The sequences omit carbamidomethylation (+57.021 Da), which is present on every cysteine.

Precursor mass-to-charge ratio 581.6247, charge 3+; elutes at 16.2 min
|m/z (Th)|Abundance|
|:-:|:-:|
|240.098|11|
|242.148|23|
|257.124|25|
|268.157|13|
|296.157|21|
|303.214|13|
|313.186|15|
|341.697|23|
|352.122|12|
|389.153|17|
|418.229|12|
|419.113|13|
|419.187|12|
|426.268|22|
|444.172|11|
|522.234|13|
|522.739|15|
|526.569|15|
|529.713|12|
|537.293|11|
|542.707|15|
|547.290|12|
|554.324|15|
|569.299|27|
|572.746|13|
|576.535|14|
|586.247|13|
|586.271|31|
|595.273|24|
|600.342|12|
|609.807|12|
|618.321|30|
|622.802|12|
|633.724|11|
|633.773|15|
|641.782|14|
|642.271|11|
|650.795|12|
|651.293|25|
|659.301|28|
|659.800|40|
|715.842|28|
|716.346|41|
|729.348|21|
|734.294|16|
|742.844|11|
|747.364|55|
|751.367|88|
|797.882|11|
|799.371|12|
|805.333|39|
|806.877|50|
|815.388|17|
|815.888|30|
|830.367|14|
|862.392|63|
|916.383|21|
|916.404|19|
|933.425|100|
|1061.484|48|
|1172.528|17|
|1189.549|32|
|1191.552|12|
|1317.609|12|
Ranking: no peptide assigned

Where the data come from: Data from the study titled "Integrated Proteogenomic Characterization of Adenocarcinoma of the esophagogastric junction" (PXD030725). organism=Homo sapiens. Sample conditions: material: esophagogastric junction tissue. enzyme=trypsin. Which instrument? autoflex.